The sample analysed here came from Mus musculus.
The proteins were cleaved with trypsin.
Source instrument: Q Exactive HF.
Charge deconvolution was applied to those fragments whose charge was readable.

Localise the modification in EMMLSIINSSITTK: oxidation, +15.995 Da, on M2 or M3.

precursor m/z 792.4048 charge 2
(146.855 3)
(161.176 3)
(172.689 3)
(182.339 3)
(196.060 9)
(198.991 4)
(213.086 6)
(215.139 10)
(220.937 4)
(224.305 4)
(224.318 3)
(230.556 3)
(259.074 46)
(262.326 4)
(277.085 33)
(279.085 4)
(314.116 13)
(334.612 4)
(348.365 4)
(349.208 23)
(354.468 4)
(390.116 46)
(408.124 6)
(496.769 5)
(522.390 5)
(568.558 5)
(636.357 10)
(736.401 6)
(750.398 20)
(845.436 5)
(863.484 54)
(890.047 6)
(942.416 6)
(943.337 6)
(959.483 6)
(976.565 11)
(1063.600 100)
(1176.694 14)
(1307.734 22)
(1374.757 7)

The fragment evidence, b2 at 277.085 and y12 at 1307.734, agrees with M2 but not with M3. The residue carrying it is M2: EM[Oxidation]MLSIINSSITTK.

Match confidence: high, 99%
Annotated peaks: y10 = 1063.600, y8 = 863.484, b3-H2O = 390.116, b2-H2O = 259.074, b2 = 277.085, y3 = 349.208, y12 = 1307.734, y7 = 750.398, y11 = 1176.694, y9 = 976.565, y6 = 636.357, internal IT = 215.139, b2-CH4SO = 213.086, b3 = 408.124, internal M[Oxidation]M = 279.085